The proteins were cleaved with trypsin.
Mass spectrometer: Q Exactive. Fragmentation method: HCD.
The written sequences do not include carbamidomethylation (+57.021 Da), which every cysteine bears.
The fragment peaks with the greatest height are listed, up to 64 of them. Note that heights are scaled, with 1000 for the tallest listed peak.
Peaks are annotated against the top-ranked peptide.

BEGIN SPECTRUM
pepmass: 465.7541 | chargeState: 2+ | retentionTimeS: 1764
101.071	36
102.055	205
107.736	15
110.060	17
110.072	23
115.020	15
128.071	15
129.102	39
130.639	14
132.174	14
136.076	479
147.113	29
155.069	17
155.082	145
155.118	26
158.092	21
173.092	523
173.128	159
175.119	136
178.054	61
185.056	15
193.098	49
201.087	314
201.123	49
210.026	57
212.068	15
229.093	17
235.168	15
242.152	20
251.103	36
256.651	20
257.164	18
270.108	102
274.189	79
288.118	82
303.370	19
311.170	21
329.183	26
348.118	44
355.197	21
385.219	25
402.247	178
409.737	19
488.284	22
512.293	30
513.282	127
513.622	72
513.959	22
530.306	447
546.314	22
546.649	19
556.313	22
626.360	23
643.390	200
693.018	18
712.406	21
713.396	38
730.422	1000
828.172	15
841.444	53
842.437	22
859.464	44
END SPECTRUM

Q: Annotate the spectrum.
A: 101.071 -> imm Q; 102.055 -> imm E; 158.092 -> y1-NH3; 173.092 -> a2; 173.128 -> SL-CO internal; 175.119 -> y1; 201.087 -> b2; 201.123 -> SL internal; 242.152 -> LQ internal; 257.164 -> y2-NH3; 270.108 -> b3-H2O; 274.189 -> y2; 288.118 -> b3; 311.170 -> SLQ-H2O internal; 329.183 -> SLQ internal; 385.219 -> y3-NH3; 402.247 -> y3; 512.293 -> y4-H2O; 513.282 -> y4-NH3; 530.306 -> y4; 626.360 -> y5-NH3; 643.390 -> y5; 712.406 -> y6-H2O; 713.396 -> y6-NH3; 730.422 -> y6; 842.437 -> y7-NH3; 859.464 -> y7

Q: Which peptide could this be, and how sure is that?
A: {"AESLQQVR": "confident"}

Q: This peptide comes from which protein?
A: Signal transducer and activator of transcription 1-alpha/beta (STAT1, P42224), residues 267 to 274.

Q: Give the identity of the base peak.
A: Peak at m/z 730.422, assigned y6: the last 6 residues (SLQQVR), charge 1+.